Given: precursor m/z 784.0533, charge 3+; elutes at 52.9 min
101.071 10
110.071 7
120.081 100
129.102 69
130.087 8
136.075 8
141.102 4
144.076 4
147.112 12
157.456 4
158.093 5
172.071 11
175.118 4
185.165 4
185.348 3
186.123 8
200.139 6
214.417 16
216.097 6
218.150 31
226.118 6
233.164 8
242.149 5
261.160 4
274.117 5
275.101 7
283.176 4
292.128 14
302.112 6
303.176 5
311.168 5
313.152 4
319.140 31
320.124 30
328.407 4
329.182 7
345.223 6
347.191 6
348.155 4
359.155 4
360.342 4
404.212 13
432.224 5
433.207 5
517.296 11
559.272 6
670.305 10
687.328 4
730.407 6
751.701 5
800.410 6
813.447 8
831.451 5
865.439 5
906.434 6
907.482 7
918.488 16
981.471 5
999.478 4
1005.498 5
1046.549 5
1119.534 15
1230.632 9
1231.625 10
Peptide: N[Deamidated]GFIQSLKDDPSQSTNVLGEAK isolated at M+1 [70%]; or NGFIQ[Deamidated]SLKDDPSQSTNVLGEAK isolated at M+1 [15%]; or anything else [15%]
Protein's organism: Staphylococcus aureus
Peaks accounted for (top candidate): 120.081 = F immonium, 129.102 = y1-H2O, 218.150 = y2, 320.124 = b3, 918.488 = y9, 1119.534 = b10, 292.128 = a3, 404.212 = y4, 147.112 = y1, 517.296 = y5, 101.071 = Q immonium, 1231.625 = y12 isotope, 1230.632 = y12, 233.164 = internal FI-CO, 130.087 = y1-NH3, 813.447 = y8-H2O, 329.182 = y3-H2O, 216.097 = internal QS, 200.139 = y2-H2O, 347.191 = y3, 302.112 = b3-H2O, 730.407 = y7, 433.207 = b4, 1046.549 = y10, 831.451 = y8, 242.149 = internal IQ, 261.160 = internal FI, 359.155 = internal KDD, 313.152 = internal PSQ

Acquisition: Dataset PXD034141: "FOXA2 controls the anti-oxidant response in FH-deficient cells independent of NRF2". The sample under study is from Mus musculus. Digestion enzyme: trypsin. Spectra from Q Exactive HF, fragmentation method HCD.